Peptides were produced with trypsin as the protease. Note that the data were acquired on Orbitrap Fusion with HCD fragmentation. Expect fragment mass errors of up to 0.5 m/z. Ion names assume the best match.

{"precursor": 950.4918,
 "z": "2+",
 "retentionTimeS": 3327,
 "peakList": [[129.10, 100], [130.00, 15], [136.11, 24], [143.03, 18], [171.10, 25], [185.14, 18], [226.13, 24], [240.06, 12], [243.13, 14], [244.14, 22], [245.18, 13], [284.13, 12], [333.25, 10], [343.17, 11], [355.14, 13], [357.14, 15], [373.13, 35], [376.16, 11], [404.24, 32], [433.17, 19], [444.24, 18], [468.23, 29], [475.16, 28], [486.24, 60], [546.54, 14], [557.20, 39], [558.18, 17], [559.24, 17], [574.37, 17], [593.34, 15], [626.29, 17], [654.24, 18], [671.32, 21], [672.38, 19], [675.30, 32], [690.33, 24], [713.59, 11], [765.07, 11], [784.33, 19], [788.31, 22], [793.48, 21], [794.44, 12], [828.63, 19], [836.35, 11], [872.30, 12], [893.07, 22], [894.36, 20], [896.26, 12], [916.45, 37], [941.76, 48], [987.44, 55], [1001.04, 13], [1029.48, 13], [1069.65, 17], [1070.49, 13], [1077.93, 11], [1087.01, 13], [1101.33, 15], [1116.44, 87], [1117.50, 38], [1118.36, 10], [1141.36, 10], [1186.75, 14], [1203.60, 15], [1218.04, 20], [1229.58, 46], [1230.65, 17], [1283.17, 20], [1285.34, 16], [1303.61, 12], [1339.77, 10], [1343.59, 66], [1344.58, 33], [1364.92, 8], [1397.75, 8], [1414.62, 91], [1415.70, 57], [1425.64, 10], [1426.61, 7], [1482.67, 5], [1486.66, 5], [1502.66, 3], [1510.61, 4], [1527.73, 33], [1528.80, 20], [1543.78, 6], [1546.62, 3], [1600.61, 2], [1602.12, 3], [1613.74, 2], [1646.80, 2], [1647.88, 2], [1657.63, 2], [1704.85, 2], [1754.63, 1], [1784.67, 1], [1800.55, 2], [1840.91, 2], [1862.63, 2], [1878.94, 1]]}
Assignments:
  404.24 y3
  475.16 y4
  675.30 y6
  788.31 y7
  916.45 y8
  987.44 y9
  1116.44 y10
  559.24 y10^2+
  1229.58 y11
  1343.59 y12
  1414.62 y13
  1527.73 y14
  828.63 y15^2+
  893.07 y16^2+
  373.13 b3
  486.24 b4
  557.20 b5
  671.32 b6
  784.33 b7
  1425.64 b13
  1510.61 y14-NH3
  355.14 b3-H2O
  468.23 b4-H2O
  654.24 b6-NH3
  896.26 b8-NH3
  941.76 p-H2O^2+
  558.18 b5 13C
  1117.50 y10 13C
  1230.65 y11 13C
  1344.58 y12 13C
  1415.70 y13 13C
  1426.61 b13 13C
  1528.80 y14 13C
Putative IDs:
  DEKIANLEAQLAEAQTR - very high, 99%
Modified residues: none | Molecular formula: C79H134N24O30 | Calculated mass: 1898.9698 Da | Mass error: -0.4 ppm | Matched intensity: 55% | Bond coverage: 13 of 16 | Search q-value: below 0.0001 | Order taken from the database: A12-E13, Q15-R17